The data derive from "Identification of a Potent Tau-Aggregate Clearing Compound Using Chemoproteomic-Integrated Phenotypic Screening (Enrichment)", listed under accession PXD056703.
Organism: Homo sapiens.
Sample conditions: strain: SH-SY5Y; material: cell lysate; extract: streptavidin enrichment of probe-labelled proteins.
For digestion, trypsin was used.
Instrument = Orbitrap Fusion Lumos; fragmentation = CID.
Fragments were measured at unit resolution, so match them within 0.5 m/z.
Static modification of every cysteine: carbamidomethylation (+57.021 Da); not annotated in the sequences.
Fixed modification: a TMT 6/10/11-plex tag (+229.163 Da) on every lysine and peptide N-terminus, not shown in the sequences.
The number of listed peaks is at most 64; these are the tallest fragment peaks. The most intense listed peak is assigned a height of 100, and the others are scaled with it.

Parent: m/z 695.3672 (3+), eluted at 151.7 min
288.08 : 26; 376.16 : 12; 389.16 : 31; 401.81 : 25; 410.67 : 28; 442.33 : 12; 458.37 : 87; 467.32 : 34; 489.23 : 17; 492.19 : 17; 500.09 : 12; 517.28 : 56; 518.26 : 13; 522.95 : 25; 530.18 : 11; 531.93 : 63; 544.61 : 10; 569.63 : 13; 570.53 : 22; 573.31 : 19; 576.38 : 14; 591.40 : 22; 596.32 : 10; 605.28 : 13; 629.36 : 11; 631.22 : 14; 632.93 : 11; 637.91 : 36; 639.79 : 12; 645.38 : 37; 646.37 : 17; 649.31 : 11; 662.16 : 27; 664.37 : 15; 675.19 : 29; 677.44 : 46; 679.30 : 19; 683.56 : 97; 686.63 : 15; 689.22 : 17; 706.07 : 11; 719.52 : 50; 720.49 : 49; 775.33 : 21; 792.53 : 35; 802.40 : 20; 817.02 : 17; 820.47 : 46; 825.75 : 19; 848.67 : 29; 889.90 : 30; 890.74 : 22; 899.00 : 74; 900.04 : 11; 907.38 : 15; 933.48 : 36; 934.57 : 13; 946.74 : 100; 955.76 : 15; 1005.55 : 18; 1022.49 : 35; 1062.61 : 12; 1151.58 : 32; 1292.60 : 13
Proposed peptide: YVVQTLEDDFQQTLR
Estimated probability: 99%
Modified residues: only the fixed ones | Formula: C90[13C]4H147N22[15N]O30 | Calculated monoisotopic mass: 2083.0789 Da | Mass error: +0.4 ppm | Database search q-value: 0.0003 | Protein's organism: Homo sapiens | Measured neutral mass: 2083.080 Da | Residues whose order the peaks leave open: Y1-V2
Identified fragments:
  946.74 b14-H2O(2+)
  683.56 y11(2+)
  899.00 b13(2+)
  531.93 b7(2+)
  517.28 y4
  719.52 b4
  820.47 b5
  645.38 y5
  637.91 b9-H2O(2+)
  933.48 b6
  792.53 y6
  1022.49 y8
  1151.58 y9
  389.16 y3
  889.90 b13-H2O(2+)
  848.67 b12(2+)
  288.08 y2
  522.95 b7-H2O(2+)
  591.40 b3
  775.33 y6-NH3 or b11-H2O(2+)
  802.40 b5-H2O
  573.31 b3-H2O
  646.37 y5 M+1
  492.19 b2
  907.38 y7
  955.76 b14(2+)
  576.38 y9(2+)
  1292.60 b9
  934.57 b6 M+1
  518.26 y4 M+1
  1062.61 b7
  632.93 y10(2+)